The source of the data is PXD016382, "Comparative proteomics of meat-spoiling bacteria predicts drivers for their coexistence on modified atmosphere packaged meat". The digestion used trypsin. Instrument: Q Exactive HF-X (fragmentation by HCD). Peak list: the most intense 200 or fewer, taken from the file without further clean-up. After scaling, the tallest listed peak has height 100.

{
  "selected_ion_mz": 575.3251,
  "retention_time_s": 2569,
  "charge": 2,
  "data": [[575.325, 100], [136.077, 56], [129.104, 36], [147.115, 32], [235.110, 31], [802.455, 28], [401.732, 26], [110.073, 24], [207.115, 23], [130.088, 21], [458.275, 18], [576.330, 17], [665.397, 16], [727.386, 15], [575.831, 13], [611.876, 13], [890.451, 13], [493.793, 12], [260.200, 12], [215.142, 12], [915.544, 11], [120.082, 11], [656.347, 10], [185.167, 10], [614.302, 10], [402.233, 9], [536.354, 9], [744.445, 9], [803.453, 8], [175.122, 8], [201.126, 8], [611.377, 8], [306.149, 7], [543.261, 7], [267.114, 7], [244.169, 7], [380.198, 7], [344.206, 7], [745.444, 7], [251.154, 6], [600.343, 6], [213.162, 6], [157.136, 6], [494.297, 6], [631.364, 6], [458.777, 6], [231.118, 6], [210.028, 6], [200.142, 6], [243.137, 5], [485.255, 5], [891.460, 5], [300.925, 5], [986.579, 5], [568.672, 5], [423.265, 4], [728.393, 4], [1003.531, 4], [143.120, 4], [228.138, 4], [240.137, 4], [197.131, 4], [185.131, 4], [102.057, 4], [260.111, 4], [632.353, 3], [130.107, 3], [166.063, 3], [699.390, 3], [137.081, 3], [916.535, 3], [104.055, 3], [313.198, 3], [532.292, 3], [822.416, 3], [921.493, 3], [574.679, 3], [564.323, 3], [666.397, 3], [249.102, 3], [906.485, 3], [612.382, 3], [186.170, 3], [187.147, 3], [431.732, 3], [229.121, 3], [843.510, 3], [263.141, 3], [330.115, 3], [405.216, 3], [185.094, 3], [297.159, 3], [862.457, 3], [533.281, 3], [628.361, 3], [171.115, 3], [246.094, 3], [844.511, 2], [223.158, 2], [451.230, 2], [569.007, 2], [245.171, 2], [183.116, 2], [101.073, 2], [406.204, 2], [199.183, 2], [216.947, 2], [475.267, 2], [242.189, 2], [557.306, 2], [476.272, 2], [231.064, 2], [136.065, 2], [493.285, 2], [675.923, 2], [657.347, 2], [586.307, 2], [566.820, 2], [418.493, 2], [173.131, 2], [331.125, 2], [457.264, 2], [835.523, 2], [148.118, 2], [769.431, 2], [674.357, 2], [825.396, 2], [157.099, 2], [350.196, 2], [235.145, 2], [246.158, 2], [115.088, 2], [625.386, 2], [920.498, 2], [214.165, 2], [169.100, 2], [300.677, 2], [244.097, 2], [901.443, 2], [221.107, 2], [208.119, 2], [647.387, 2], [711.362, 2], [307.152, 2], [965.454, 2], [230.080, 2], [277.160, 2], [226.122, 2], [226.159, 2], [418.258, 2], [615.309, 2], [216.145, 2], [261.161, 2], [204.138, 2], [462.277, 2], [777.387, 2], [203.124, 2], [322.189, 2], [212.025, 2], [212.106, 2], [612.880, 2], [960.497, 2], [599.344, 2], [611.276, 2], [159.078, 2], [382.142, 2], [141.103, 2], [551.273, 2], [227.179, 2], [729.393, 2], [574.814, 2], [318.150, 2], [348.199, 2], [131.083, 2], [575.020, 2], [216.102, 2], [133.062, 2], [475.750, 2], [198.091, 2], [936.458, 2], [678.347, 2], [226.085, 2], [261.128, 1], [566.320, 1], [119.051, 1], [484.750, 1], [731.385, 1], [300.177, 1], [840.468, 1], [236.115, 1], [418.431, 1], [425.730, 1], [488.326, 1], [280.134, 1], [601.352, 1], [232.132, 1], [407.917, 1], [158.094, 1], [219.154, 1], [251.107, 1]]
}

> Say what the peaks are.
y1+ +K: 147.115
y2+ +L: 260.200
y3+ +Y: 423.265
y4+ +L: 536.354
y5+ +E: 665.397
y6+ +H: 802.455
y6++: 401.732
y7+ +I: 915.544
y7++: 458.275
y8+ +A: 986.579
y8++: 493.793
b2+ +YA: 235.110
b3+ +I: 348.199
b4+ +H: 485.255
b5+ +E: 614.302
b6+ +L: 727.386
b7+ +Y: 890.451
b8+ +L: 1003.531
y1-H2O+: 129.104
y1-NH3+: 130.088
y2-H2O+: 242.189
y5-H2O+: 647.387
a2+: 207.115
a4+: 457.264
a5+: 586.307
a6+: 699.390
a7+: 862.457
precursor-H2O++: 566.320
precursor++: 575.325
internal AI-CO: 157.136
internal AI: 185.131
internal EL-CO: 215.142
internal IH-CO: 223.158
internal EL: 243.137
internal HE-H2O: 249.102
internal IH: 251.154
internal HE: 267.114
internal LY: 277.160
internal AIH: 322.189
internal IHE: 380.198
internal ELY: 406.204
internal IHEL: 493.285
internal HELY: 543.261
E immonium: 102.057
H immonium: 110.073
Y immonium: 136.077
y1-H2O+ iso1: 130.107
Y immonium iso1: 137.081
y1+ iso1: 148.118
a2+ iso1: 208.119
internal EL-CO iso1: 216.145
b2+ iso1: 236.115
y6++ iso1: 402.233
y7++ iso1: 458.777
y8++ iso1: 494.297
precursor++ iso1: 575.831
precursor++ iso2: 576.330
b5+ iso1: 615.309
y5+ iso1: 666.397
b6+ iso1: 728.393
b6+ iso2: 729.393
y6+ iso1: 803.453
b7+ iso1: 891.460

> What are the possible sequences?
YAIHELYLK
Probability correct: 99%